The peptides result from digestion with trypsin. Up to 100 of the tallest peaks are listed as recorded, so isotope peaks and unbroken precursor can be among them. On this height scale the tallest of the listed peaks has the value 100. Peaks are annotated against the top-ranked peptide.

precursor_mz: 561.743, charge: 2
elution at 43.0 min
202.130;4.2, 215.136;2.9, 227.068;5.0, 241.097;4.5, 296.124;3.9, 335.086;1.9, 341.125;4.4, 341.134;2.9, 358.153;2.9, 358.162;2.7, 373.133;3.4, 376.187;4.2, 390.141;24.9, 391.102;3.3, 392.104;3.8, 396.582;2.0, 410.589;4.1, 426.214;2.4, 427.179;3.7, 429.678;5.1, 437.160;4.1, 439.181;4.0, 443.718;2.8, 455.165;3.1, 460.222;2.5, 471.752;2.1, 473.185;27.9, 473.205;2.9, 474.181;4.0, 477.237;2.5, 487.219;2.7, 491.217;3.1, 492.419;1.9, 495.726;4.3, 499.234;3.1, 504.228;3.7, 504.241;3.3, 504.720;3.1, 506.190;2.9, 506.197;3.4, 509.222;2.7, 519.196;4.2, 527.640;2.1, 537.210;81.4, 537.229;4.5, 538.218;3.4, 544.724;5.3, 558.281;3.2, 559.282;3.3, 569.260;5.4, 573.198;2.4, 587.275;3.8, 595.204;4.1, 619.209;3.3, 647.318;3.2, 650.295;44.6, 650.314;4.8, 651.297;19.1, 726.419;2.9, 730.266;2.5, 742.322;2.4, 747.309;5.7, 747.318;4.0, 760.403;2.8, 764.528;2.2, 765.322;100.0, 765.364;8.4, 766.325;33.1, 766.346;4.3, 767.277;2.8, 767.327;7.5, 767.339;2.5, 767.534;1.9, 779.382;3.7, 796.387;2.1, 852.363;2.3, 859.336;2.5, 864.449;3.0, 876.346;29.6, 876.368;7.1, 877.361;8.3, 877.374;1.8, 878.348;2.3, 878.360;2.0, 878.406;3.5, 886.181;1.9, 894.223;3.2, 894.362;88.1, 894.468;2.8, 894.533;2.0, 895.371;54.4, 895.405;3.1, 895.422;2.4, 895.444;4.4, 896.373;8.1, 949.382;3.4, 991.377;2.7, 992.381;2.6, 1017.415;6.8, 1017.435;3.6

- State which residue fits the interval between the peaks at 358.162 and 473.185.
  Observed 115.023, residue mass 115.027, matched to aspartate (D).

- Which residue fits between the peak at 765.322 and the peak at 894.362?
  The observed gap, 129.040, agrees with the residue mass of glutamate (E), 129.043.

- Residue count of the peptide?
  Residue count: 8.

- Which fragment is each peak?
  390.141  y2
537.210  y3
650.295  y4
765.322  y5
894.362  y6
504.228  y7²⁺
358.162  b3
473.185  b4
519.196  y3-H2O
747.309  y5-H2O
876.346  y6-H2O
376.187  int. DLF
538.218  y3+i
651.297  y4+i
766.325  y5+i
767.327  y5+2i
895.371  y6+i

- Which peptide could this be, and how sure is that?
  DLEDLFY(ph)K [high, 99%]

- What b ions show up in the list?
  b3 and b4.